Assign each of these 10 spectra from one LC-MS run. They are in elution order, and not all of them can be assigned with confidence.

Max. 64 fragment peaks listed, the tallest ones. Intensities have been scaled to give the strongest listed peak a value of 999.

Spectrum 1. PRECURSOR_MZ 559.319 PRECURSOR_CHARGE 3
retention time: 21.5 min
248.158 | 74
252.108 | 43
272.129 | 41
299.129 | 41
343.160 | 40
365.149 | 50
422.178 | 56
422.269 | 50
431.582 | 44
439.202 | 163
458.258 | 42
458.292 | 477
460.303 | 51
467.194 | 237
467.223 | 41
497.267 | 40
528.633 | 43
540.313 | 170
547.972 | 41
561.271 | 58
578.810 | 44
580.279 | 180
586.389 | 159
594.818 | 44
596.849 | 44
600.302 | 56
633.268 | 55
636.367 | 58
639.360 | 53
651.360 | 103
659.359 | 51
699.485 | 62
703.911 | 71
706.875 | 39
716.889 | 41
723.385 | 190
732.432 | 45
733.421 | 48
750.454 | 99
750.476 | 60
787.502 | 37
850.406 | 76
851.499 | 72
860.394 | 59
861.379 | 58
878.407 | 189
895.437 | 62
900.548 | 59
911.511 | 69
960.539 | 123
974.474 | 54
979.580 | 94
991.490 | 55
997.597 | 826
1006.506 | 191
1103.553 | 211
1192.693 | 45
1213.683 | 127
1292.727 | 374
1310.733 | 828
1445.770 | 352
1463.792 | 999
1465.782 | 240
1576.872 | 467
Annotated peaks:
248.158,y(2) +TK
458.292,y(4) +PI
586.389,y(5) +K
900.548,y(8) +NSL
997.597,y(9) +P
1292.727,y(12) +TGH
1463.792,y(14) +GN
1576.872,y(15) +L
979.580,y(9)-H2O
1445.770,y(14)-H2O
723.385,y(14)-H2O²⁺
540.313,internal PNSLK
Ranked matches:
#1 VLGNTGHPNSLKPITK (confident, 99%)

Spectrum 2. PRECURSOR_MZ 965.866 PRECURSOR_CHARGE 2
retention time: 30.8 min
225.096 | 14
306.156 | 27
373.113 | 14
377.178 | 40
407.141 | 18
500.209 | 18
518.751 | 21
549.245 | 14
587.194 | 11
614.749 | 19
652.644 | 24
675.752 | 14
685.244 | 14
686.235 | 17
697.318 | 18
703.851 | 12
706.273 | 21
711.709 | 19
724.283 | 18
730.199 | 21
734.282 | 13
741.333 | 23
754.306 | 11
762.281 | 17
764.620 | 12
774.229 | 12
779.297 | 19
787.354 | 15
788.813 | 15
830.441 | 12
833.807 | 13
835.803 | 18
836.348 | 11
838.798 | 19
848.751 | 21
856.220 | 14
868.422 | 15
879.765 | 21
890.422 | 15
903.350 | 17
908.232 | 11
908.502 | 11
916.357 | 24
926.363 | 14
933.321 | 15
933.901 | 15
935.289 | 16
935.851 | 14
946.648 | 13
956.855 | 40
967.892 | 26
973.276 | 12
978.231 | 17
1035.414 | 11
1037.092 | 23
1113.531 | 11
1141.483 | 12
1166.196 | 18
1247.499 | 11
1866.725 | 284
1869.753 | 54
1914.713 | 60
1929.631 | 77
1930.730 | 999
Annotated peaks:
306.156,y(2) +MR
549.245,y(5) +GAD
1035.414,y(9)
1247.499,y(11) +PD
833.807,y(14)²⁺ +C[Carbamidomethyl]VC[Carbamidomethyl]
734.282,y(7)-NH3
407.141,b(3)-H2O
956.855,precursor-H2O²⁺
1930.730,precursor
Ranked matches:
#1 YTC[Carbamidomethyl]VC[Carbamidomethyl]PDHM[Oxidation]AMGADMR (possible, 50%)
#2 YTC[Carbamidomethyl]VC[Carbamidomethyl]PDHMAM[Oxidation]GADMR (possible, 40%)
The doubt is over which residue is modified.

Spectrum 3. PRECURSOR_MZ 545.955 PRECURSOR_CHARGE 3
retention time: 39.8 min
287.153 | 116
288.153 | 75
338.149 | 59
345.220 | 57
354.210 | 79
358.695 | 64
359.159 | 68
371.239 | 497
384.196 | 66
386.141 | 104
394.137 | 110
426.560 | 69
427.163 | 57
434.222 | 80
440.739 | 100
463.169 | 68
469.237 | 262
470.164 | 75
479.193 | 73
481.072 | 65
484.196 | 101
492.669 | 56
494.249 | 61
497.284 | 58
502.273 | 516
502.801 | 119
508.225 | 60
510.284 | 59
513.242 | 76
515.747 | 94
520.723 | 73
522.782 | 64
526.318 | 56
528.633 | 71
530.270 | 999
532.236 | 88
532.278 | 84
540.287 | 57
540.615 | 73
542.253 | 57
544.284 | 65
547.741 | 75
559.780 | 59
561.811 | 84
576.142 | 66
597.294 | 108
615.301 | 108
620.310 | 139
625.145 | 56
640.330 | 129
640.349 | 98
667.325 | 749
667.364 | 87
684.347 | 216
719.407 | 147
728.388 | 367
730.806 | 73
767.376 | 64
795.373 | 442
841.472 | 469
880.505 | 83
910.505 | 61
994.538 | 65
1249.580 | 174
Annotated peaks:
371.239,y(3) +PVR
615.301,y(5) +ED
728.388,y(6) +L
841.472,y(7) +L
530.270,b(4)
667.325,b(5) +H
795.373,b(6) +Q
354.210,y(3)-NH3
469.237,y(4)-NH3
597.294,y(5)-H2O
287.153,b(2)-NH3
384.196,b(3)-NH3
513.242,b(4)-NH3
502.273,b(8)-H2O²⁺
540.287,precursor-NH3³⁺
Ranked matches:
#1 RFPEHQLLEDPVR (confident, 99%)

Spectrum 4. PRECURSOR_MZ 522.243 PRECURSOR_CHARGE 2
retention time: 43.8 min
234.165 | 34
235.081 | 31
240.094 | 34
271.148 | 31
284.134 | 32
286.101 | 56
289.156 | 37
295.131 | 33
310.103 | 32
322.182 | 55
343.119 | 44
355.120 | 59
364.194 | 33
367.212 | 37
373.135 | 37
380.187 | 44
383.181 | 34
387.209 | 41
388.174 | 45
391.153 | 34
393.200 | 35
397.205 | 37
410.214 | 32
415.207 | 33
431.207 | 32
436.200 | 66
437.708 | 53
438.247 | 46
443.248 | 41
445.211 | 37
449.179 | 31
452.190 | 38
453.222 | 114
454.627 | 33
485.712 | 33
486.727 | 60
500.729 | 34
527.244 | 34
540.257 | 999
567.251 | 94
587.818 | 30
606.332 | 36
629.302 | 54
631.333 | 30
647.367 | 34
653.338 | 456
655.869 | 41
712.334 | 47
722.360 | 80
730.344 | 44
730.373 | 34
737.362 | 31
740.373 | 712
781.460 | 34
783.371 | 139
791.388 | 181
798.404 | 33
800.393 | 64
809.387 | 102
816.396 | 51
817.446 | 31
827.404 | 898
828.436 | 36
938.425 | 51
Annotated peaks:
322.182,y(2) +FR
453.222,y(3) +M
540.257,y(4) +S
653.338,y(5) +I
740.373,y(6) +S
827.404,y(7) +S
391.153,b(4)
436.200,y(3)-NH3
722.360,y(6)-H2O
809.387,y(7)-H2O
286.101,b(3)-H2O
373.135,b(4)-H2O
Ranked matches:
#1 DTSSISMFR (confident, 99%)

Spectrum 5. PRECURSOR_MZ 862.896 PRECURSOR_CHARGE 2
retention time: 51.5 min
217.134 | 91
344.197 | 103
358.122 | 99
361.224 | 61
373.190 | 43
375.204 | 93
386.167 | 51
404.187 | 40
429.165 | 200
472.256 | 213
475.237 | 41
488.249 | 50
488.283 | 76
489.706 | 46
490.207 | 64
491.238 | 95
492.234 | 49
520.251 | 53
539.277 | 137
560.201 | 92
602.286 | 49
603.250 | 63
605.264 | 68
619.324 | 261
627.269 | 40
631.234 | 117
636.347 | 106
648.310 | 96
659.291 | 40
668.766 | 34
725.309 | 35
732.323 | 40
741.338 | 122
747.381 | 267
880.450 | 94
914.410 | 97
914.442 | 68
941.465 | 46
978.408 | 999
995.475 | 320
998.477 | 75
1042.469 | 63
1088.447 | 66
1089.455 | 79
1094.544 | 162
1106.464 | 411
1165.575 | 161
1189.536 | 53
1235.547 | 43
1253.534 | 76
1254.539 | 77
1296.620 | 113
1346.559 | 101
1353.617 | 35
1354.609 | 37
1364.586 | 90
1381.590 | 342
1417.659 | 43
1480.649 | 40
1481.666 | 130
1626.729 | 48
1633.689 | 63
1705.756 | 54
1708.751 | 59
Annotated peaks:
491.238,y(4)
978.408,y(8)
489.706,y(8)²⁺
1106.464,y(9) +Q
1253.534,y(10) +F
627.269,y(10)²⁺
1381.590,y(11) +Q
1480.649,y(12) +V
344.197,b(3) +MIV
472.256,b(4) +Q
619.324,b(5) +F
747.381,b(6) +Q
914.410,y(8)-CH4SO
1042.469,y(9)-CH4SO
1088.447,y(9)-H2O
1189.536,y(10)-CH4SO
732.323,y(12)-NH3²⁺
217.134,a(2)
404.187,internal QFQ
488.283,internal IVQF
1089.455,y(9)-H2O M+1
1254.539,y(10) M+1
Ranked matches:
#1 MIVQFQPQM[Oxidation]DGC[Carbamidomethyl]VR (probable, 90%)

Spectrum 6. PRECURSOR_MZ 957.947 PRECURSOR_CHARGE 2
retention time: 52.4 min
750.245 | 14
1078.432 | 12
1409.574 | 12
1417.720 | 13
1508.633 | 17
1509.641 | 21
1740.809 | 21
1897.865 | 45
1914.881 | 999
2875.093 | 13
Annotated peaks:
1417.720,y(12)
1740.809,y(14) +C[Carbamidomethyl]Y
750.245,b(6)
1078.432,b(9) +NTI
1409.574,b(12)-H2O
1508.633,b(13)-H2O
1509.641,b(13)-NH3
1914.881,precursor
Ranked matches:
#1 SSC[Carbamidomethyl]YDHNTITFTVIEK (probable, 90%)

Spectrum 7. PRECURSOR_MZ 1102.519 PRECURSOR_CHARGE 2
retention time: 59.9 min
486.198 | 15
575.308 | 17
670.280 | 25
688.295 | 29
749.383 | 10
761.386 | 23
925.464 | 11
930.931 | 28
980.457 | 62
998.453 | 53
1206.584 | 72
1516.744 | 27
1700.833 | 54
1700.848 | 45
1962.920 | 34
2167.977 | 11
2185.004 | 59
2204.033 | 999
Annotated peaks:
575.308,y(6)
761.386,y(7) +W
1206.584,y(11)
1516.744,y(14) +PNV
1700.833,y(16) +PS
930.931,y(17)²⁺ +C[Carbamidomethyl]
688.295,b(6)
998.453,b(9) +PNV
486.198,b(4)-H2O
670.280,b(6)-H2O
980.457,b(9)-H2O
2204.033,precursor
Ranked matches:
#1 EITC[Carbamidomethyl]PSPNVPNAYWTGAQAK (probable, 90%)

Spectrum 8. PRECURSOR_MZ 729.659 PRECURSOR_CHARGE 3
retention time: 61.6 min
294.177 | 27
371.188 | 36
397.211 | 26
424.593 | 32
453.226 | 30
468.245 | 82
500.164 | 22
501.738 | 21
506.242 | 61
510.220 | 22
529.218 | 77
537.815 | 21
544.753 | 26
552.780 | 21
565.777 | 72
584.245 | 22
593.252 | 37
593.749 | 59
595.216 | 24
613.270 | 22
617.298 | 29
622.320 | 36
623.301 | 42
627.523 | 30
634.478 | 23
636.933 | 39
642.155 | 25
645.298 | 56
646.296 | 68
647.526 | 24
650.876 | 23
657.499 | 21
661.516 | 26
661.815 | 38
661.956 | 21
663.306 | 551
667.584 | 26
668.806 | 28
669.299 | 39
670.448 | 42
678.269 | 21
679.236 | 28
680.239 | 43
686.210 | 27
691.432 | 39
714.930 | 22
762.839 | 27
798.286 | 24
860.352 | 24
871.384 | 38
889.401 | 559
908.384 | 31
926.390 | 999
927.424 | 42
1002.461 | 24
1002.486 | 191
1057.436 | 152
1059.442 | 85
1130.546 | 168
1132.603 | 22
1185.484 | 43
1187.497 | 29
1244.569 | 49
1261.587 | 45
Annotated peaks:
506.242,y(4)
669.299,y(5) +Y
926.390,y(7) +PC[Carbamidomethyl]
1057.436,y(8) +M
529.218,y(8)²⁺
1185.484,y(9) +Q
593.252,y(9)²⁺
762.839,y(12)²⁺ +PEI
663.306,b(6)
889.401,b(8) +PE
1002.486,b(9) +I
501.738,b(9)²⁺
1130.546,b(10) +Q
565.777,b(10)²⁺
1261.587,b(11) +M
908.384,y(7)-H2O
584.245,y(9)-H2O²⁺
645.298,b(6)-H2O
871.384,b(8)-H2O
1244.569,b(11)-NH3
468.245,internal PEIQ
623.301,internal PEGIPE
679.236,internal PC[Carbamidomethyl]YEE
Ranked matches:
#1 EHPEGIPEIQMPC[Carbamidomethyl]YEETK (probable, 90%)

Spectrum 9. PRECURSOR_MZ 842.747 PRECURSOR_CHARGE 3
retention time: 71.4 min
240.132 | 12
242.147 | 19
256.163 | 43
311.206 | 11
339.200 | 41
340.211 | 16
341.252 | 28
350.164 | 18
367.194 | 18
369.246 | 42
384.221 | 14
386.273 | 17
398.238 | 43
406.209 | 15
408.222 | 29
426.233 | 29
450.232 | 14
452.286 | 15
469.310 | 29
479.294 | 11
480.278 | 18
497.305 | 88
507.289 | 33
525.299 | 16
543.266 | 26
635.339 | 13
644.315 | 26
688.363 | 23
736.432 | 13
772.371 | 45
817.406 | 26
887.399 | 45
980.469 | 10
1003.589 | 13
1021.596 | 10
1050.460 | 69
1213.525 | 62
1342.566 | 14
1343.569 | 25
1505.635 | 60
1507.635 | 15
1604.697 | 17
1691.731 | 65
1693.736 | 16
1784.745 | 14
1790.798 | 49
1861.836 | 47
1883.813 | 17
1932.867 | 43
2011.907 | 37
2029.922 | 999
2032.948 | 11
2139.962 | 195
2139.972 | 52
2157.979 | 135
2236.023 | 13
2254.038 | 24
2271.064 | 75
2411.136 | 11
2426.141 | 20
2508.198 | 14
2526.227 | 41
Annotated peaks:
406.209,y(3) +C[Carbamidomethyl]VK
543.266,y(4) +H
644.315,y(5) +T
772.371,y(6) +Q
887.399,y(7) +D
1050.460,y(8) +Y
1213.525,y(9) +Y
1342.566,y(10) +E
1505.635,y(11) +Y
1604.697,y(12) +V
1691.731,y(13) +S
1790.798,y(14) +V
1861.836,y(15) +A
1932.867,y(16) +A
2029.922,y(17) +P
2157.979,y(18) +Q
2271.064,y(19) +L
256.163,b(3) +VGV
369.246,b(4) +L
497.305,b(5) +Q
736.432,b(8) +PAA
1021.596,b(11) +VSV
2011.907,y(17)-H2O
2139.972,y(18)-H2O
2254.038,y(19)-NH3
479.294,b(5)-H2O
480.278,b(5)-NH3
1003.589,b(11)-H2O
341.252,a(4)
469.310,a(5)
2526.227,precursor
240.132,internal PAA
242.147,internal LQ
339.200,internal LQP
398.238,internal GVLQ
426.233,internal PAAVS
525.299,internal PAAVSV
Ranked matches:
#1 VGVLQPAAVSVYEYYDQTHC[Carbamidomethyl]VK (confident, 99%)

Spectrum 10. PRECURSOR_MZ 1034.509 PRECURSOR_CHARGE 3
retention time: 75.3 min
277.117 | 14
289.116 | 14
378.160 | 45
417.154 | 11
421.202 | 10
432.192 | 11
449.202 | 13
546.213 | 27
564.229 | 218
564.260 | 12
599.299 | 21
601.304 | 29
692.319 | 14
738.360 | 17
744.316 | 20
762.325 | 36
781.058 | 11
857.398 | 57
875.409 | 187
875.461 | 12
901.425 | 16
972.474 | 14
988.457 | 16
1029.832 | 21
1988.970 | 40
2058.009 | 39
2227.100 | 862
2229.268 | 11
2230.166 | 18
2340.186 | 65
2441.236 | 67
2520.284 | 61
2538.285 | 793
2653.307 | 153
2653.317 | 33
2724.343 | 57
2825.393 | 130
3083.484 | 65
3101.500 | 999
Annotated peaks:
601.304,y(5)
738.360,y(6) +H
901.425,y(7) +Y
988.457,y(8) +S
2227.100,y(21)
2340.186,y(22) +L
2441.236,y(23) +T
2538.285,y(24) +P
2653.317,y(25) +D
2724.343,y(26) +A
2825.393,y(27) +T
277.117,b(2) +FE
378.160,b(3) +T
449.202,b(4) +A
564.229,b(5) +D
762.325,b(7) +PT
875.409,b(8) +L
2520.284,y(24)-H2O
546.213,b(5)-H2O
744.316,b(7)-H2O
857.398,b(8)-H2O
3101.500,precursor
Ranked matches:
#1 FETADPTLPAASQASLTLEAVSYHSPNQR (probable, 90%)

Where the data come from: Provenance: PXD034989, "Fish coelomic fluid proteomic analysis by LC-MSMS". Whole fluids stacked on NuPAGE gel and in-gel trypsin digested; HPLC fractions digested in solution. nanoLC on Aurora C18 column with 120 min (fluids) or 40 min (fractions) gradient, timsTOF Pro PASEF DDA. Cleaved with trypsin. Which instrument? timsTOF Pro.